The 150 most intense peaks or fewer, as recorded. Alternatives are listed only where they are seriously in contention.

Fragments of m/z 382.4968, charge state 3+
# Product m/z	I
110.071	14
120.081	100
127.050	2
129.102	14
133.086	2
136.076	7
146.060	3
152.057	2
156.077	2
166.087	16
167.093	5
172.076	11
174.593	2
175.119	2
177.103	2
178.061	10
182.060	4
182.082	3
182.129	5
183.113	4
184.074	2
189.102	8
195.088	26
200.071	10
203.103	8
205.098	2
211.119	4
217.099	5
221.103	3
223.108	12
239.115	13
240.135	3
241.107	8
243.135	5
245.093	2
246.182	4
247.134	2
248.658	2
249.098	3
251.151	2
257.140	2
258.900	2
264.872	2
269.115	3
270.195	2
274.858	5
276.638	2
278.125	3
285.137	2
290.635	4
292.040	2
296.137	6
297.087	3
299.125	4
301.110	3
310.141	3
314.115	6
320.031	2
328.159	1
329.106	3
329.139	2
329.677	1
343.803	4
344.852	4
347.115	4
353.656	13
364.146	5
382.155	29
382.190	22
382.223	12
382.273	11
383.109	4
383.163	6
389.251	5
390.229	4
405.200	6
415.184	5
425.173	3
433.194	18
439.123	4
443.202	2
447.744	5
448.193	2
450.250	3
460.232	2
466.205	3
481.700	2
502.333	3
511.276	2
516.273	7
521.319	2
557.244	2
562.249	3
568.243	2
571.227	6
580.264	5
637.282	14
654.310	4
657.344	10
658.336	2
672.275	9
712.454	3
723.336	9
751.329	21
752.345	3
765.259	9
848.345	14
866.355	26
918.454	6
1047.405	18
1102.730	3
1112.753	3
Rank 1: GHTHFGNDNF
Confidence: 0.99
Not ruled out: n/a
PTMs: none
Calculated mass: 1144.4686 Da
Error: -0.0 ppm
Intensity explained: 44%
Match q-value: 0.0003
Source protein: Metal cation symporter ZIP8 (SLC39A8, Q9C0K1)
Protein positions: 227-236
Taxon: Homo sapiens
Fragment matches: 166.087 y1 | 195.088 b2 | 296.137 b3 | 433.194 b4 | 217.099 b4++ | 580.264 b5 | 290.635 b5++ | 637.282 b6 | 751.329 b7 | 866.355 b8 | 278.125 b3-H2O | 415.184 b4-H2O | 562.249 b5-H2O | 310.141 b6-H2O++ | 848.345 b8-H2O | 481.700 b9-H2O++ | 167.093 a2 | 405.200 a4 | 723.336 a7 | 177.103 FG-CO internal | 205.098 FG internal | 211.119 HT-CO internal | 221.103 HT-H2O internal | 239.115 HT internal | 257.140 HF-CO internal | 285.137 HF internal | 443.202 THFG internal | 110.071 Imm-H | 120.081 Imm-F

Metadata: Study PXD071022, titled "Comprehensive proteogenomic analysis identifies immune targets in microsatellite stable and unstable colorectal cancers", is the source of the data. Derived from Homo sapiens. Sample conditions: material: primary tumor tissue (colon); clinical group: colorectal adenocarcinoma; extract: HLA class I peptides (W6/32 immunoprecipitation). No enzymatic digestion preceded the measurement of these peptides. Instrument used: Orbitrap Ascend.